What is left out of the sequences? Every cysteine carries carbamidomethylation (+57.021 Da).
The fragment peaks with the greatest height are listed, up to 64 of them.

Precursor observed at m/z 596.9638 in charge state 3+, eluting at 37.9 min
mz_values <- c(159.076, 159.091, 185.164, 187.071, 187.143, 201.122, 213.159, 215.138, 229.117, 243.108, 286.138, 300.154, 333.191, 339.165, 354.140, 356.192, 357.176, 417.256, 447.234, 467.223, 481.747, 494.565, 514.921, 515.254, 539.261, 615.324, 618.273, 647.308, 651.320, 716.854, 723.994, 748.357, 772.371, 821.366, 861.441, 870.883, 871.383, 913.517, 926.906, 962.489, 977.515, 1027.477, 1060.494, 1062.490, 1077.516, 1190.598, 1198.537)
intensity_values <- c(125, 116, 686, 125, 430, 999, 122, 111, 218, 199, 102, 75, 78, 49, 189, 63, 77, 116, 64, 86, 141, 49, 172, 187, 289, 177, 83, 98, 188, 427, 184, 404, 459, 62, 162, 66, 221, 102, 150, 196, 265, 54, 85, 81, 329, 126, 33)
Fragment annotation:
- internal TL-CO, 187.143
- a2, 201.122
- internal TL, 215.138
- b2, 229.117
- internal QN, 243.108
- b3-H2O, 339.165
- internal LQN, 356.192
- b3, 357.176
- y3, 417.256
- y8^2, 481.747
- y4-NH3, 515.254
- y9^2, 539.261
- y5, 647.308
- y11-NH3^2, 651.320
- y12^2, 716.854
- y6, 748.357
- y13-NH3^2, 772.371
- y7, 861.441
- y8, 962.489
- y9-NH3, 1060.494
- y9, 1077.516
- y10, 1190.598
Top hit: DLQNQIDTLTDDKNR, 99%
Share of listed intensity explained: 61% | Bonds covered: 9 of 14 | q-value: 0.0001 | Protein: Channel-forming protein (MSMEI_3657, I7GC18) | Organism: Mycolicibacterium smegmatis | Residues the ladder does not order: D1-L2, N4-Q5, K13-R15

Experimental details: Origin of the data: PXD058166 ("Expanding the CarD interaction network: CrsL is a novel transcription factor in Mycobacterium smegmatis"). The sample analysed here came from Mycolicibacterium smegmatis. Experimental condition: material: cells; genotype: ApeB-FLAG; treatment: anhydrotetracycline induction; dose: 10 ng/mL anhydrotetracycline; time: stationary phase (24 h); medium: Middlebrook 7H9 with 0.2% glycerol and 0.05% Tween 80; extract: anti-FLAG immunoprecipitation eluate. Digestion protease: trypsin. These are HCD spectra acquired on Orbitrap Fusion Lumos.